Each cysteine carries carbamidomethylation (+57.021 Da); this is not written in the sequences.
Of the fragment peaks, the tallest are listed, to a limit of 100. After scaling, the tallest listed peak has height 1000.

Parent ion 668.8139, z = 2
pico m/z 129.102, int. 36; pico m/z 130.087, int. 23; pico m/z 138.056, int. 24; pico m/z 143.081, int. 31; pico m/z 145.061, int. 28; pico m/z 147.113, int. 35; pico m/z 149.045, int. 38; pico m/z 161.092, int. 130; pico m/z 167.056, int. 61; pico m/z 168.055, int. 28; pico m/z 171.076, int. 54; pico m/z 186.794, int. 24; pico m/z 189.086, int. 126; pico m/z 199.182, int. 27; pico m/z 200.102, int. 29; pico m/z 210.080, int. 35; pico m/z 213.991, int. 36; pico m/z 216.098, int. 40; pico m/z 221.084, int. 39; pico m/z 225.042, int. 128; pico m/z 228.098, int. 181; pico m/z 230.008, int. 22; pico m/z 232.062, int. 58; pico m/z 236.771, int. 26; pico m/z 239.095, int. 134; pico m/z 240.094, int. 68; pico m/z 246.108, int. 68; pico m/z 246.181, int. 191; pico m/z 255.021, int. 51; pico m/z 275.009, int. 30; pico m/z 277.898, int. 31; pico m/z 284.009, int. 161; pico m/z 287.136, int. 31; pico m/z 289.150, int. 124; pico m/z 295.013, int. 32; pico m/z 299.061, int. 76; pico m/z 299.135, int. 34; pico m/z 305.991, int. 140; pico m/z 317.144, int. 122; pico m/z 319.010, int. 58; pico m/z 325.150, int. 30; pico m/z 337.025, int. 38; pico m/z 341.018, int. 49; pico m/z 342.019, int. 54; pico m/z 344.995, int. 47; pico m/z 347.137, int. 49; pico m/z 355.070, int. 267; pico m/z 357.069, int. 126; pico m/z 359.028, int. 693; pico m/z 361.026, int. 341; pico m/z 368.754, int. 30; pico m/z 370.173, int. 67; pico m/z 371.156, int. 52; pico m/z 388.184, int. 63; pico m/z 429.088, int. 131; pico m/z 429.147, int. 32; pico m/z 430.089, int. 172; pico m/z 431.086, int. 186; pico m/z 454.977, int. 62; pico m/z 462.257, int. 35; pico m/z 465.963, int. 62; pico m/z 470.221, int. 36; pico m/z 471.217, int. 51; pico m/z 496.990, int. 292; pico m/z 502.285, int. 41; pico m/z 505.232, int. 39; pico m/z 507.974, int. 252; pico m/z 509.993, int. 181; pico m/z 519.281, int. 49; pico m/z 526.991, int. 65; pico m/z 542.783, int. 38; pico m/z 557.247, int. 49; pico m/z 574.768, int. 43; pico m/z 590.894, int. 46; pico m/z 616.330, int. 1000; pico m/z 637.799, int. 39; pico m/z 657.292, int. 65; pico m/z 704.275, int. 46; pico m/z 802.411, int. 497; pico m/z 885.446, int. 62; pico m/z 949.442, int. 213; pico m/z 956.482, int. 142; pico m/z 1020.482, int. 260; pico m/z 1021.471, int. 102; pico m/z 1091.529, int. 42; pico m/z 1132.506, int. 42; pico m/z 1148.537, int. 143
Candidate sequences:
  TSGAAM[Oxidation]WPGTDVK (confidence 99%)
Matched intensity: 45%
Organism: Homo sapiens
Observed mass: 1335.613 Da
Annotation:
147.113	y1
246.181	y2
462.257	y4
519.281	y5
616.330	y6
802.411	y7
949.442	y8
1020.482	y9
1091.529	y10
1148.537	y11
574.768	y11²⁺
189.086	b2
246.108	b3
317.144	b4
388.184	b5
129.102	y1-H2O
130.087	y1-NH3
885.446	y8-CH4SO
956.482	y9-CH4SO
171.076	b2-H2O
228.098	b3-H2O
299.135	b4-H2O
370.173	b5-H2O
471.217	b6-CH4SO
161.092	a2
289.150	a4
200.102	int GAA
216.098	int SGA
287.136	int SGAA
347.137	int GAAM[Oxidation]
371.156	int PGTD
470.221	int PGTDV

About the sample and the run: Sample origin: Homo sapiens. Fragmentation mode: HCD.